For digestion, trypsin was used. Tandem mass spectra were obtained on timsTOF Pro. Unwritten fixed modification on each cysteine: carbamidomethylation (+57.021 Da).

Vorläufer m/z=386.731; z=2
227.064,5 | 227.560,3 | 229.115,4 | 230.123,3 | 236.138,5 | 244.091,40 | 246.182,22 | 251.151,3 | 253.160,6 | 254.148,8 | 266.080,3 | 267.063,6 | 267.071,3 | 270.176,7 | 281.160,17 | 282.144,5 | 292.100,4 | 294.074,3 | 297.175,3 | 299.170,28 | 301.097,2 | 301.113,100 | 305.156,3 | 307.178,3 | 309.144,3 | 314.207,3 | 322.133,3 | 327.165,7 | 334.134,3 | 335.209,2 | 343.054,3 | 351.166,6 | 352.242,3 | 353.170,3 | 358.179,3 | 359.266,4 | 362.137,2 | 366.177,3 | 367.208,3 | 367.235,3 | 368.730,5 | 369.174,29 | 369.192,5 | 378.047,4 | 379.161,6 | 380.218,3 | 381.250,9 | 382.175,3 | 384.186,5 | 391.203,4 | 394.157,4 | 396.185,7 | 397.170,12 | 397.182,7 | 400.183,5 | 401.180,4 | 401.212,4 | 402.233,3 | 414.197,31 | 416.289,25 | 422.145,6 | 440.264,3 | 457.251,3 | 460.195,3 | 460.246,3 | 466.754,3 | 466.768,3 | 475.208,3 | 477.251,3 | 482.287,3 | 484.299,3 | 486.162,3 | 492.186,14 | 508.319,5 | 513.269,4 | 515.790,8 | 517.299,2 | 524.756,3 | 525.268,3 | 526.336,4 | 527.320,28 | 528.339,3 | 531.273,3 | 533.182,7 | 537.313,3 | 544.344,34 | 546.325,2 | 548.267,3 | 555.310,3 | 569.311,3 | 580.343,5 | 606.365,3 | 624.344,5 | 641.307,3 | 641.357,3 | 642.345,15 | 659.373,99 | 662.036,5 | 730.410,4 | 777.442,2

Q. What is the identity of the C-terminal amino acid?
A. Lysine, written K.

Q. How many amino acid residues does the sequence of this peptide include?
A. Residues: 7.

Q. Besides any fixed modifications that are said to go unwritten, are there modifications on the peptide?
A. No modifications to list.

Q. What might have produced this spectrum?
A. IDQGIVK, probability 99%

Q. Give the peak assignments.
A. 229.115 -> b2 | 246.182 -> y2 | 299.170 -> int(QGI) | 301.113 -> int(DQG) | 359.266 -> y3 | 396.185 -> b4-H2O | 397.170 -> b4-NH3 | 414.197 -> b4 | 416.289 -> y4 | 527.320 -> y5-NH3 | 544.344 -> y5 | 641.357 -> y6-H2O | 642.345 -> y6-NH3 | 659.373 -> y6

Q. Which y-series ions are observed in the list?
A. y2, y3, y4, y5 and y6.

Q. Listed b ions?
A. b2 and b4.

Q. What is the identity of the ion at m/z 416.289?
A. At m/z 416.289: y4, corresponding to the last 4 residues (GIVK), charge 1+.

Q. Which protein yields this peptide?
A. Transcription antitermination protein NusB (nusB, B8H535), residues 73 to 79.